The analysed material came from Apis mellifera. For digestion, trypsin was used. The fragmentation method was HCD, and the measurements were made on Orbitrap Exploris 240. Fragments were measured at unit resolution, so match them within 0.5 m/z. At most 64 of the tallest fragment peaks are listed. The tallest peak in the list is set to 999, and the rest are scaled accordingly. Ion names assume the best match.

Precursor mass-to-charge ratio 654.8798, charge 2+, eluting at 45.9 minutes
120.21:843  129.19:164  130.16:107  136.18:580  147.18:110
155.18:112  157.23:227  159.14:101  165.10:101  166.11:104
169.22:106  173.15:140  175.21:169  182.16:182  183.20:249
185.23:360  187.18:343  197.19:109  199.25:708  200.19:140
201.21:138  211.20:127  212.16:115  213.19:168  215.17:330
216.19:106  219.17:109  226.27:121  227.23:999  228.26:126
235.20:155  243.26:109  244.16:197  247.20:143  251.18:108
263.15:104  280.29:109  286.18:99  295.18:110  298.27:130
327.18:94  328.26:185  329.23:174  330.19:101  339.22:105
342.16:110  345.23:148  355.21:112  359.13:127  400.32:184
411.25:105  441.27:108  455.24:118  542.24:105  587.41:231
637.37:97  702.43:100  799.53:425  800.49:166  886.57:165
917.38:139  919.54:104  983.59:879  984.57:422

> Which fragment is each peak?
[(227.23, "b2"), (983.59, "y9"), (199.25, "a2"), (799.53, "y7"), (984.57, "y9 isotope"), (215.17, "y2-17"), (587.41, "y5"), (328.26, "y3-17"), (400.32, "y7(2+)"), (175.21, "y1"), (800.49, "y7 isotope"), (886.57, "y8"), (345.23, "y3"), (298.27, "a3"), (702.43, "y6")]

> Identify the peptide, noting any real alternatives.
LLVPSPDEILGR - confident, 99%

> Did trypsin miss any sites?
Missed cleavages: none.

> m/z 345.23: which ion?
m/z 345.23 is assigned as y3, that is, the last 3 residues (LGR), charge 1+.

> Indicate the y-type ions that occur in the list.
y1, y3, y5, y6, y7, y8 and y9.

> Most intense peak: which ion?
You are looking at b2 at m/z 227.23, which corresponds to the first 2 residues (LL), charge 1+.